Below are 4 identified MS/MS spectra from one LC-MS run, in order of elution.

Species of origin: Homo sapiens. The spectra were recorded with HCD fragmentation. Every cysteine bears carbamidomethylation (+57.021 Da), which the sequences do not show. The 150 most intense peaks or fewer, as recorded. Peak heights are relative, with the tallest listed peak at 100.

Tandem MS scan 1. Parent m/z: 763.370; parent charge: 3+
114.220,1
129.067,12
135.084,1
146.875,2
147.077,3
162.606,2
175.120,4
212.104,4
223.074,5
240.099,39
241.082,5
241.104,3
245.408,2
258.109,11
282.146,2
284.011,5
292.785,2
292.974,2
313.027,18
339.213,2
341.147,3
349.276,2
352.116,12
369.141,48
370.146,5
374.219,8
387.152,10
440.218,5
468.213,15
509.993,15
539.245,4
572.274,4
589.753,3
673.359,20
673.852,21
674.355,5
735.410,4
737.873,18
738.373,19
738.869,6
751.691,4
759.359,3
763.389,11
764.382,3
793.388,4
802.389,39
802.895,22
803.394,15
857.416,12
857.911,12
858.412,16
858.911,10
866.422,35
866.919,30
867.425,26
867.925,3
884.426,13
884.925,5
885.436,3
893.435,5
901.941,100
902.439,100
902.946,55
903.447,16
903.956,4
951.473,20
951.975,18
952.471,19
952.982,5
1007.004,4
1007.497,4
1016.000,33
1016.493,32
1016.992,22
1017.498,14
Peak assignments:
y1: 175.120
b2-18: 240.099
b2-17: 241.082
b2-18 M+1: 241.104
b2: 258.109
b3-18: 369.141
b3-18 M+1: 370.146
y3: 374.219
b3: 387.152
b4-18: 468.213
b5-18: 539.245
y12^2+: 673.359
y13^2+: 737.873
y13^2+ M+1: 738.373
y13^2+ M+2: 738.869
y14-18^2+: 793.388
y14^2+: 802.389
y14^2+ M+1: 802.895
y14^2+ M+2: 803.394
y15-18^2+: 857.416
y15-18^2+ M+1: 857.911
y15-18^2+ M+2: 858.412
y15-18^2+ M+3: 858.911
y15^2+: 866.422
y15^2+ M+1: 866.919
y15^2+ M+2: 867.425
y15^2+ M+3: 867.925
b16-18^2+: 884.426
b16-18^2+ M+1: 884.925
y16-17^2+: 893.435
y16^2+: 901.941
y16^2+ M+1: 902.439
y16^2+ M+2: 902.946
y16^2+ M+3: 903.447
y17^2+: 951.473
y17^2+ M+1: 951.975
y17^2+ M+2: 952.471
y18-18^2+: 1007.004
y18-18^2+ M+1: 1007.497
y18^2+: 1016.000
y18^2+ M+1: 1016.493
y18^2+ M+2: 1016.992
y18^2+ M+3: 1017.498
Suggested sequence: EQEVAQEEGTSQALREEAQR (prob. 90%)
Mods: none | Calculated mass: 2287.0676 Da | Bond coverage: 9 of 19 | From protein: Centrosomal protein of 85 kDa (CEP85, Q6P2H3)

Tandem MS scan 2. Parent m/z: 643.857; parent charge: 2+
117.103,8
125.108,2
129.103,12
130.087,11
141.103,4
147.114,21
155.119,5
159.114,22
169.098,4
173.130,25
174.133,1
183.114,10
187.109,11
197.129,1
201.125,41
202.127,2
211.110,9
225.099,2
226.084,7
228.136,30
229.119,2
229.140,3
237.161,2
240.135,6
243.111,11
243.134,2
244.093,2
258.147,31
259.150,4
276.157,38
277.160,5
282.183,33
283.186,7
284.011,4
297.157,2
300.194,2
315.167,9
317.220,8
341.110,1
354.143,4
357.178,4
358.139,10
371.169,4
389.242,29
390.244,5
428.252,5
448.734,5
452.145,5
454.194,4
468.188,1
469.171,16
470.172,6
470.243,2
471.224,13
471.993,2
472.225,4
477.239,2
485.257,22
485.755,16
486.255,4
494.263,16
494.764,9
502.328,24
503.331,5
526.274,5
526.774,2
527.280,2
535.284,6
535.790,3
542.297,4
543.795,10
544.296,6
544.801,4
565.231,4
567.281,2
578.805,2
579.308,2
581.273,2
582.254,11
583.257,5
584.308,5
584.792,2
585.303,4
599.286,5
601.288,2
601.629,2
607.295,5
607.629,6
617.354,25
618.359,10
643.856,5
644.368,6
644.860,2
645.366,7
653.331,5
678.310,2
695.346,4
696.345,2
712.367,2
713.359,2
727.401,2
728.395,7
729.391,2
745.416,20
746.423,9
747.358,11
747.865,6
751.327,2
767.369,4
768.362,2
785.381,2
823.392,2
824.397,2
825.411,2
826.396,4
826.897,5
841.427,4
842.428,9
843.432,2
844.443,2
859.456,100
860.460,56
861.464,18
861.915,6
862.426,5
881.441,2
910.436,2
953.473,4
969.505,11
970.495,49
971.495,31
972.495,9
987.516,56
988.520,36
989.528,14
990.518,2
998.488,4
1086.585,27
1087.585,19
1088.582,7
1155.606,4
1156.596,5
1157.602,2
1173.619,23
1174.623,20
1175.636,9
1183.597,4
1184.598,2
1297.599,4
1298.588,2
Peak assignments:
y1-18: 129.103
y1-17: 130.087
y1: 147.114
internal-SV-28: 159.114
internal-SV-18: 169.098
a2: 173.130
a2 M+1: 174.133
b2-18: 183.114
internal-SV: 187.109
b2: 201.125
b2 M+1: 202.127
internal-VQ: 228.136
internal-DL: 229.119
internal-VQ M+1: 229.140
internal-QN: 243.111
internal-IE: 243.134
internal-QD: 244.093
y2-18: 258.147
y2-18 M+1: 259.150
y2: 276.157
y2 M+1: 277.160
b3-18: 282.183
b3-18 M+1: 283.186
internal-SVQ-18: 297.157
b3: 300.194
internal-SVQ: 315.167
internal-QDL: 357.178
internal-NQD: 358.139
internal-QNQ: 371.169
y3: 389.242
y3 M+1: 390.244
b4: 428.252
internal-NQDL: 471.224
internal-NQDL M+1: 472.225
y8-18^2+: 485.257
y8-18^2+ M+1: 485.755
y8-18^2+ M+2: 486.255
y8^2+: 494.263
y8^2+ M+1: 494.764
y4: 502.328
y4 M+1: 503.331
y9-17^2+: 535.284
y9-17^2+ M+1: 535.790
b5: 542.297
y9^2+: 543.795
y9^2+ M+1: 544.296
y9^2+ M+2: 544.801
y10-17^2+: 578.805
y10-17^2+ M+1: 579.308
y5: 617.354
y5 M+1: 618.359
precursor^2+: 643.856
b6-17: 653.331
y6-18: 727.401
y6: 745.416
y6 M+1: 746.423
b7-18: 767.369
b7-17: 768.362
b7: 785.381
y7-17: 842.428
y7-17 M+1: 843.432
y7-17 M+2: 844.443
y7: 859.456
y7 M+1: 860.460
y7 M+2: 861.464
b8-17: 881.441
y8-18: 969.505
y8-17: 970.495
y8-17 M+1: 971.495
y8-17 M+2: 972.495
y8: 987.516
y8 M+1: 988.520
y8 M+2: 989.528
y9: 1086.585
y9 M+1: 1087.585
y9 M+2: 1088.582
y10-18: 1155.606
y10-17: 1156.596
y10-17 M+1: 1157.602
y10: 1173.619
y10 M+1: 1174.623
y10 M+2: 1175.636
Suggested sequence: LSVQNQDLIEK (prob. 99%)
Mods: none | Calculated mass: 1285.6878 Da | Bond coverage: 10 of 10 | From protein: Centrosomal protein of 85 kDa (CEP85, Q6P2H3)

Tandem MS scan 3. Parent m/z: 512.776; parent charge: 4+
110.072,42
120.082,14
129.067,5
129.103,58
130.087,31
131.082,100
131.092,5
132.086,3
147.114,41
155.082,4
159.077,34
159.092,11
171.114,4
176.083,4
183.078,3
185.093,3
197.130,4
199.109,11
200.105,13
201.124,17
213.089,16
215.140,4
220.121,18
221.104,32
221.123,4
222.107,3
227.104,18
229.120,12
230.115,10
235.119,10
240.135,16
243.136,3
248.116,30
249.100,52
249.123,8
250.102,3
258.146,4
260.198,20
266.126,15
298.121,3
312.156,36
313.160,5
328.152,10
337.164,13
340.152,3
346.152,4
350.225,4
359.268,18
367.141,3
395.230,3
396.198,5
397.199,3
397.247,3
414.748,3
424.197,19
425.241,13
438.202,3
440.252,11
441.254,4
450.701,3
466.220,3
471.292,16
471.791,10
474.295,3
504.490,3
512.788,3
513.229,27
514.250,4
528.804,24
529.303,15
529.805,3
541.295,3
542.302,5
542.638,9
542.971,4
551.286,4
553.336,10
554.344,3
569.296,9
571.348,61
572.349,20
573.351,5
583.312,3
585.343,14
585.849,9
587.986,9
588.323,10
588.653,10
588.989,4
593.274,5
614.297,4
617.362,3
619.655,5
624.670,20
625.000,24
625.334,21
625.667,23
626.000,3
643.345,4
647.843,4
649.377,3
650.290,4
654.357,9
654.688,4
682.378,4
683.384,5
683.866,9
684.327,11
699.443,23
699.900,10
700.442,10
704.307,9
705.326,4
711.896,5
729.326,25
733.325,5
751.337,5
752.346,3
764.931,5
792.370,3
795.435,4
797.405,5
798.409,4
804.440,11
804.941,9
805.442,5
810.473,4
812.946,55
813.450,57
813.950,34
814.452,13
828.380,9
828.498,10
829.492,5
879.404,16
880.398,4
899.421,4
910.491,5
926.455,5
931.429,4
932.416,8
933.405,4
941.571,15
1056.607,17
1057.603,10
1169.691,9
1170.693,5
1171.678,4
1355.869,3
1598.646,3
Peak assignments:
Imm-H: 110.072
y1-18: 129.103
y1-17: 130.087
a2: 131.082
y1-17 M+1: 131.092
a2 M+1: 132.086
y1: 147.114
b2: 159.077
internal-PD-28: 185.093
internal-PE-28: 199.109
internal-AQ: 200.105
internal-LD-28: 201.124
internal-PD: 213.089
internal-LQ(+0.98)-28: 215.140
internal-PE: 227.104
internal-LD: 229.120
internal-TQ: 230.115
internal-HP: 235.119
internal-LQ(+0.98): 243.136
internal-Q(+0.98)K: 258.146
y2: 260.198
internal-QH: 266.126
internal-PDV: 312.156
internal-PDV M+1: 313.160
internal-PET: 328.152
internal-AQH: 337.164
y6^2+: 350.225
y3: 359.268
a4: 396.198
y7^2+: 414.748
b4: 424.197
internal-PDVI: 425.241
internal-KPDV: 440.252
internal-KPDV M+1: 441.254
y8^2+: 471.292
y8^2+ M+1: 471.791
y4: 474.295
y9^2+: 528.804
y9^2+ M+1: 529.303
y9^2+ M+2: 529.805
y14^3+: 542.302
y14^3+ M+1: 542.638
y14^3+ M+2: 542.971
y5-18: 553.336
y5-18 M+1: 554.344
internal-PETQL: 569.296
y5: 571.348
y5 M+1: 572.349
y5 M+2: 573.351
y10^2+: 585.343
y10^2+ M+1: 585.849
y15^3+: 587.986
y15^3+ M+1: 588.323
y15^3+ M+2: 588.653
y15^3+ M+3: 588.989
y11^2+: 649.377
b6: 650.290
y17^3+: 654.357
y17^3+ M+1: 654.688
internal-PETQLD: 684.327
y6: 699.443
y12^2+: 699.900
y6 M+1: 700.442
b7-18: 733.325
b7: 751.337
b7 M+1: 752.346
y14-17^2+: 804.440
y14-17^2+ M+1: 804.941
y14-17^2+ M+2: 805.442
y7-18: 810.473
y14^2+: 812.946
y14^2+ M+1: 813.450
y14^2+ M+2: 813.950
y14^2+ M+3: 814.452
y7: 828.498
b8: 879.404
y8: 941.571
y9: 1056.607
y9 M+1: 1057.603
y10: 1169.691
y10 M+1: 1170.693
Suggested sequence: SAQHPETQLDLQ(+0.98)KPDVIK (prob. 99%)
Mods: deamidation on Q12 | Calculated mass: 2047.0586 Da | Bond coverage: 16 of 17 | From protein: Centrosomal protein of 85 kDa (CEP85, Q6P2H3)

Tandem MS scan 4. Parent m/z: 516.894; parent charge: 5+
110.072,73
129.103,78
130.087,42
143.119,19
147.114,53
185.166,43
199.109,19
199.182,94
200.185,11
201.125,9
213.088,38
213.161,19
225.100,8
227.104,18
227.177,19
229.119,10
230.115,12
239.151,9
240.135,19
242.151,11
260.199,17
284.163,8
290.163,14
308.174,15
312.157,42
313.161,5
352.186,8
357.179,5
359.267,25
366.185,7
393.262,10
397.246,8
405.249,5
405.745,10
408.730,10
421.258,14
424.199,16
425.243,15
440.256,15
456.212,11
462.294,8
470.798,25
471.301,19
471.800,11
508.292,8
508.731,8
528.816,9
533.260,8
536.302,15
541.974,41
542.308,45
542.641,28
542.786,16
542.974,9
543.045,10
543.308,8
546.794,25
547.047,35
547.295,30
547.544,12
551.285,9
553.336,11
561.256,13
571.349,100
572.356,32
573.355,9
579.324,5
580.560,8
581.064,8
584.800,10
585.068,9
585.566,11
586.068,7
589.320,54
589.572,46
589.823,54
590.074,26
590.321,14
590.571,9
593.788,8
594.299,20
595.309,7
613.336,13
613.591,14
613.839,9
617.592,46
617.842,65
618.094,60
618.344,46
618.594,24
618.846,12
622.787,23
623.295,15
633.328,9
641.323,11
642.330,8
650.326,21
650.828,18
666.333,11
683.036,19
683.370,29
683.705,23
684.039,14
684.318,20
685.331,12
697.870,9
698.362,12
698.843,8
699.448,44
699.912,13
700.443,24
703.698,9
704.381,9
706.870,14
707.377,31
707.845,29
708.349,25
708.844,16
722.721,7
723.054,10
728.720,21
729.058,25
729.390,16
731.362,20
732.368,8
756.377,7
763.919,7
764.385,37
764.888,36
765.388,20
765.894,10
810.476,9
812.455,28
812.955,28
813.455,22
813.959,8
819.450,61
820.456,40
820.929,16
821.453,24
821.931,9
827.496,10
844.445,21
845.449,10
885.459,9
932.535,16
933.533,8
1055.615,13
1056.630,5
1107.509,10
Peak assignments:
Imm-H: 110.072
y1-18: 129.103
y1-17: 130.087
y1: 147.114
a2: 199.182
a2 M+1: 200.185
b2: 227.177
y2: 260.199
internal-GIH: 308.174
internal-PDV: 312.157
internal-PDV M+1: 313.161
internal-QLD: 357.179
y3: 359.267
y7-18^2+: 405.249
y7-17^2+: 405.745
internal-LGIH: 421.258
internal-HSAQ: 424.199
internal-PDVI: 425.243
internal-KPDV: 440.256
internal-PETQ: 456.212
y8^2+: 470.798
y8^2+ M+1: 471.301
y8^2+ M+2: 471.800
y14^3+: 541.974
y14^3+ M+1: 542.308
y14^3+ M+2: 542.641
y14^3+ M+3: 542.974
y5-18: 553.336
y5: 571.349
y5 M+1: 572.356
y5 M+2: 573.355
y18^3+: 683.036
y18^3+ M+1: 683.370
y18^3+ M+2: 683.705
y18^3+ M+3: 684.039
b13-18^2+: 697.870
b13-17^2+: 698.362
y6: 699.448
b13^2+: 706.870
y19^3+: 728.720
y19^3+ M+1: 729.058
y19^3+ M+2: 729.390
y7-17: 810.476
y14^2+: 812.455
y14^2+ M+1: 812.955
y14^2+ M+2: 813.455
y14^2+ M+3: 813.959
b15^2+: 820.929
y7: 827.496
y9: 1055.615
Suggested sequence: LLGIHSAQHPETQLDLQKPDVIK (prob. 99%)
Mods: none | Calculated mass: 2579.4071 Da | Bond coverage: 13 of 22 | From protein: Centrosomal protein of 85 kDa (CEP85, Q6P2H3)